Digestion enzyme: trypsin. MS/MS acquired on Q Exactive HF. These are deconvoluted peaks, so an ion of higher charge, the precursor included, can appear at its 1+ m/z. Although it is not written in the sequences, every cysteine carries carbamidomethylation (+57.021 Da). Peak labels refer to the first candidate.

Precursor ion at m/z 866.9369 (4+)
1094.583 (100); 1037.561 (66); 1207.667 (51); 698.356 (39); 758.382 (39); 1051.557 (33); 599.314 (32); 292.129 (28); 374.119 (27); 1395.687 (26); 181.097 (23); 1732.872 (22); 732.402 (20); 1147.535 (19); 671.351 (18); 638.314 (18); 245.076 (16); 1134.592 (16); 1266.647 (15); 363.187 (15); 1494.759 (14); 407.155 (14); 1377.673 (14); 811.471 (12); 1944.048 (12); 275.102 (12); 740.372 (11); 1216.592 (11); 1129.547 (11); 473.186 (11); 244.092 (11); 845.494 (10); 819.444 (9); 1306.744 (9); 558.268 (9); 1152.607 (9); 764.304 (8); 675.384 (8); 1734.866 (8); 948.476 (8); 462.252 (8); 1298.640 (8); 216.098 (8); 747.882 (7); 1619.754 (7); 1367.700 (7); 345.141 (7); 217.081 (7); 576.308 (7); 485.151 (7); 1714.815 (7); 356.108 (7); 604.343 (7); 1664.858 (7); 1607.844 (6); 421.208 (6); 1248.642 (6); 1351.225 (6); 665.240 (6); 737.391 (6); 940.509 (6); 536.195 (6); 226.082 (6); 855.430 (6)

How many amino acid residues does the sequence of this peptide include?
The peptide has 31 residues.

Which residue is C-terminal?
Lysine, written K.

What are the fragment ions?
363.187 -> y3 +SEK, 462.252 -> y4 +V, 599.314 -> y5 +H, 811.471 -> y7 +LV, 940.509 -> y8 +E, 1037.561 -> y9 +P, 1094.583 -> y10 +G, 1207.667 -> y11 +L, 604.343 -> y11++, 1306.744 -> y12 +V, 1944.048 -> y18, 1351.225 -> y25++, 292.129 -> b2 +YQ, 407.155 -> b3 +D, 536.195 -> b4 +E, 665.240 -> b5 +E, 764.304 -> b6 +V, 1129.547 -> b20++, 275.102 -> b2-NH3, 1732.872 -> parent++, 216.098 -> int(TN), 217.081 -> int(SE), 244.092 -> int(QD), 245.076 -> int(DE), 345.141 -> int(TNE), 356.108 -> int(DEE-H2O), 374.119 -> int(DEE), 421.208 -> int(PPPE), 473.186 -> int(DEEV), 558.268 -> int(PPPEH), 638.314 -> int(PPVTNE), 671.351 -> int(PPPEHI), 675.384 -> int(PELVHV)

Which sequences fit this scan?
YQDEEVPPPEHISPPVTNEVLGPELVHVSEK
Reliability: 0.99